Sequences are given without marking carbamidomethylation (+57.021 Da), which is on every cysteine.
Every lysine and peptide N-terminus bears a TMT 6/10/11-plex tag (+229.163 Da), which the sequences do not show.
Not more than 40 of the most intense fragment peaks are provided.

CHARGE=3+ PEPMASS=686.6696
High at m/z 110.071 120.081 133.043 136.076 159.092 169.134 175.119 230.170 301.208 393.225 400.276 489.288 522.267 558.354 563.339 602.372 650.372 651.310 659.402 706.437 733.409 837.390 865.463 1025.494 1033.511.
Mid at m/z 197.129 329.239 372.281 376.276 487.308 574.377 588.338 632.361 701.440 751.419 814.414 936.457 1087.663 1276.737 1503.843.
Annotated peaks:
175.119: y1 +R
393.225: y3 +AF
522.267: y4 +E
651.310: y5 +E
837.390: y6 +W
936.457: y7 +V
1033.511: y8 +P
301.208: b1 +A
400.276: b2 +V
563.339: b3 +Y
650.372: b4 +S
751.419: b5 +T
865.463: b6 +N
1025.494: b7 +C
632.361: b4-H2O
733.409: b5-H2O
372.281: a2
169.134: int(PV-CO)
197.129: int(PV)
120.081: immonium F
133.043: immonium C(cam)
136.076: immonium Y
159.092: immonium W
230.170: cleaved tag
Leading candidate: AVYSTNCPVWEEAFR (very strong, 99%)
Mods: only the fixed ones | Elemental formula: C90[13C]4H137N22[15N]O27S | Cleavages seen: 13 of 14 | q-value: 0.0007 | Organism: Homo sapiens | Residues the ladder does not order: A13-F14

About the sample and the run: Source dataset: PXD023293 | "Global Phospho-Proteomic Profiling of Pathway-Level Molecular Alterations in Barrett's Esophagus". Sample origin: Homo sapiens. Experimental condition: material: esophageal biopsy; multiplexed: Barrett's esophagus, paired adjacent normal and non-Barrett's control biopsies. The sample was digested using trypsin. Measured on Q Exactive HF-X. Fragments with a clear isotope pattern were recalculated as singly charged ions.